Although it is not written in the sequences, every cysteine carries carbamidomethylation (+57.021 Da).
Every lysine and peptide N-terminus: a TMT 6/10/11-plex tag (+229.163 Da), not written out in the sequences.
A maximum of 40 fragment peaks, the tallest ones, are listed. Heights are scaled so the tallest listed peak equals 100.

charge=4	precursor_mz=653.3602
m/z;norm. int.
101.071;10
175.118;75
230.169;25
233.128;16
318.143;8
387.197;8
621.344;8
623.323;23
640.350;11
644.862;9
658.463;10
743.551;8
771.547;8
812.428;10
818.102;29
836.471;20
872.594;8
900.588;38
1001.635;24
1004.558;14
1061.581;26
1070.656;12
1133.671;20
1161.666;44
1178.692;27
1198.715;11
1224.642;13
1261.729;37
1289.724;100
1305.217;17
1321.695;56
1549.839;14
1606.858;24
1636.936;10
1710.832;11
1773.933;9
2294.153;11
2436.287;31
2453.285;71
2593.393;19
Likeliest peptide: AKLETCQPYGPAPVPRPDR
Estimated probability: 99%
Also possible: nothing close
Mods: only the fixed ones
Molecular formula: C110[13C]8H190N30[15N]2O32S
Matched intensity: 72%
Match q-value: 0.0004
From protein: Uncharacterized protein (NEMVEDRAFT_v1g246962, A7SRM2)
Protein positions: 161-179
Species: Nematostella vectensis
Measured neutral mass: 2609.412 Da
Residues whose order the peaks leave open: A1-K2, P11-A12, P13-V14, P15-R16, P17-D18
Peak labels: Q immonium = 101.07; y1 = 175.12; cleaved tag = 230.17; internal PYG = 318.14; y3 = 387.20; y5-NH3 = 623.32; y5 = 640.35; b2 = 658.46; a3 = 743.55; b3 = 771.55; y7 = 836.47; a4 = 872.59; b4 = 900.59; b5 = 1001.64; y9 = 1004.56; y10 = 1061.58; a6 = 1133.67; b6 = 1161.67; y11 = 1224.64; a7 = 1261.73; b7 = 1289.72; y12 = 1321.70; b9 = 1549.84; b10 = 1606.86; y15 = 1710.83; b18 = 2436.29

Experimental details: The sample is from Nematostella vectensis. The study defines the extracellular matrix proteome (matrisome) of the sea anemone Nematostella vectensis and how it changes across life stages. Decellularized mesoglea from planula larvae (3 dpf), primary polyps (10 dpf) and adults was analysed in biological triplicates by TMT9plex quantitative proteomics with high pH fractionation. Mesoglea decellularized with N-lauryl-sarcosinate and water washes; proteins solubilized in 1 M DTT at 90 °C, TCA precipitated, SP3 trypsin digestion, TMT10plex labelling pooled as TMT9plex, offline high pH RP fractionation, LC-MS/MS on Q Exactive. The sample: material: decellularized mesoglea (extracellular matrix). Peptides were produced with trypsin as the protease. Which instrument? Q Exactive.